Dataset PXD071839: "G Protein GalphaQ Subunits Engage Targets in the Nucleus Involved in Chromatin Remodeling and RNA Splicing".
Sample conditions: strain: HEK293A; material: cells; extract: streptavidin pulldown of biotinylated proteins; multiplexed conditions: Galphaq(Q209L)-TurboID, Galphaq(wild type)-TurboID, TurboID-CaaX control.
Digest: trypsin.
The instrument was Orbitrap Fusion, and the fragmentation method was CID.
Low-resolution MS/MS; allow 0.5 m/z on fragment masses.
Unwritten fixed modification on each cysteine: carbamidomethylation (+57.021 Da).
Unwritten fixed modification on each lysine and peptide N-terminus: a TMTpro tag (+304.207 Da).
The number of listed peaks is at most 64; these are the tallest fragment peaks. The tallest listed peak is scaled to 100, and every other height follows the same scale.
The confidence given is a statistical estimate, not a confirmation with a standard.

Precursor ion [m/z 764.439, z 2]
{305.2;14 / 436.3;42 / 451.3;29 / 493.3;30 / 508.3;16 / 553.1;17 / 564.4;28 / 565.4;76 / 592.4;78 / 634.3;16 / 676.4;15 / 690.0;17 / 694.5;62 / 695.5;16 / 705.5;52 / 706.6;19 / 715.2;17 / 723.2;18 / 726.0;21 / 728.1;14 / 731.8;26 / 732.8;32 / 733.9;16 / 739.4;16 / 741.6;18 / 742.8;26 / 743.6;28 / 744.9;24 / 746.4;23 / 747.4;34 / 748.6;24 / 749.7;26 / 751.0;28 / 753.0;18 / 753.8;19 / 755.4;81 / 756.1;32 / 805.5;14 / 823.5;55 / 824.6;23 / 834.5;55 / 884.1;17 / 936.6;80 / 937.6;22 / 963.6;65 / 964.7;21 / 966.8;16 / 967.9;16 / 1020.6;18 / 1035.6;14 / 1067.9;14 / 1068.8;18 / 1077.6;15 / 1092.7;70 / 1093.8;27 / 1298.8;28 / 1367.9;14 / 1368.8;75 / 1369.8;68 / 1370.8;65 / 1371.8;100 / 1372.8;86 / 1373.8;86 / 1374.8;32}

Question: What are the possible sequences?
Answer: MGVLEEGGK [confident]

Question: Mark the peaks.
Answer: 436.3 (b1), 451.3 (y1), 493.3 (b2), 508.3 (y2), 564.4 (a3), 565.4 (y3), 592.4 (b3), 676.4 (y4-H2O), 694.5 (y4), 695.5 (y4 iso1), 705.5 (b4), 706.6 (b4 iso1), 755.4 (parent-H2O^2), 805.5 (y5-H2O), 823.5 (y5), 824.6 (y5 iso1), 834.5 (b5), 936.6 (y6), 937.6 (y6 iso1), 963.6 (b6), 964.7 (b6 iso1), 1020.6 (b7), 1035.6 (y7), 1077.6 (b8), 1092.7 (y8), 1093.8 (y8 iso1)

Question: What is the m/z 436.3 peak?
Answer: Assignment for m/z 436.3: b1, i.e. the first residue (M), charge 1+.